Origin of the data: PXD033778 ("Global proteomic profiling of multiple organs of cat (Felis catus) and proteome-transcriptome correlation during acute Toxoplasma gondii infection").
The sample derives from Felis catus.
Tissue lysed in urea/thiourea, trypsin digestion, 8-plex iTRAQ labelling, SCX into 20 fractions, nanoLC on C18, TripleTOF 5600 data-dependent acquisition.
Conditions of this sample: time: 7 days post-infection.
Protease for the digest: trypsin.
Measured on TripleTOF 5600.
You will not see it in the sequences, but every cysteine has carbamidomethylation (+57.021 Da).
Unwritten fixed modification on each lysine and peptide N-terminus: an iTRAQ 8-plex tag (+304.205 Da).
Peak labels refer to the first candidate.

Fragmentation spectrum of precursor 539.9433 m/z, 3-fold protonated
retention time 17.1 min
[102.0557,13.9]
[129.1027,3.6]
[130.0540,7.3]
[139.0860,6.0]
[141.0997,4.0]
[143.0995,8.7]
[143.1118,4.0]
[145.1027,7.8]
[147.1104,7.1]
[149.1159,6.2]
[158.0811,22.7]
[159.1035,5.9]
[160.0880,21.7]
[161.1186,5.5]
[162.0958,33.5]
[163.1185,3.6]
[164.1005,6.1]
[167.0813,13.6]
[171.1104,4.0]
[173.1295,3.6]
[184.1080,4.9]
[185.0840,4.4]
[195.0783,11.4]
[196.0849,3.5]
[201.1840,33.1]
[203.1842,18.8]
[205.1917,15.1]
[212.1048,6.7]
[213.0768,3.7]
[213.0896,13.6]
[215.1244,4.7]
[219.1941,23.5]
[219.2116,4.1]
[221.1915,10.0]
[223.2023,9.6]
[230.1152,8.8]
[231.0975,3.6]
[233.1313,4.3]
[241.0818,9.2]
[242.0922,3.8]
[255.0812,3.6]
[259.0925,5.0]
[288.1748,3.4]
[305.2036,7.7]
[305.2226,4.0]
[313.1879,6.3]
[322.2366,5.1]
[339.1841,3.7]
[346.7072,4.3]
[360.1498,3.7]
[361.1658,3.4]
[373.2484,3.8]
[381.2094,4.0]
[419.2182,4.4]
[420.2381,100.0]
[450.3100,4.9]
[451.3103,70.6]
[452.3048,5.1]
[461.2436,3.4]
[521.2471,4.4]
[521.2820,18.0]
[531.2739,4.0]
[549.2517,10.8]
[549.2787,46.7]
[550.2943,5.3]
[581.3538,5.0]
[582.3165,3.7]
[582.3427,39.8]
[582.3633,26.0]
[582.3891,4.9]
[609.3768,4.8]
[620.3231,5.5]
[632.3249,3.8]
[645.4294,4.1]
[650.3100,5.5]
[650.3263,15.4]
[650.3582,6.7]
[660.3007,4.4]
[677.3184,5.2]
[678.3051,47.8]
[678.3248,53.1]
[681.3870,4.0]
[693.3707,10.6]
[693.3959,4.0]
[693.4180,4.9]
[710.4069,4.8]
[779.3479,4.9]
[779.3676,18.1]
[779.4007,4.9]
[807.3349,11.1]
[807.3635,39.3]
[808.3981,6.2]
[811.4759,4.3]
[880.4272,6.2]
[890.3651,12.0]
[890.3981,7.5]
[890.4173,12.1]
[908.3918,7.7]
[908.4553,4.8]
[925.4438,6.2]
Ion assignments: 451.3103: y1; 582.3633: y2; 710.4069: y3; 811.4759: y4; 420.2381: b1; 549.2787: b2; 678.3248: b3; 807.3635: b4; 693.3959: y3-NH3; 531.2739: b2-H2O; 890.3981: b5-H2O; 521.2820: a2; 650.3263: a3; 779.3676: a4; 102.0557: immonium E
Likeliest peptide: DEEETQMK
Est. probability: 99%
Elemental formula: C53[13C]14H112N16[15N]2O25S
Calculated mass: 1616.8177 Da
Precursor error: -6.0 ppm
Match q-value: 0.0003
Neutral mass: 1616.808 Da
Order not fixed by the main ion series: none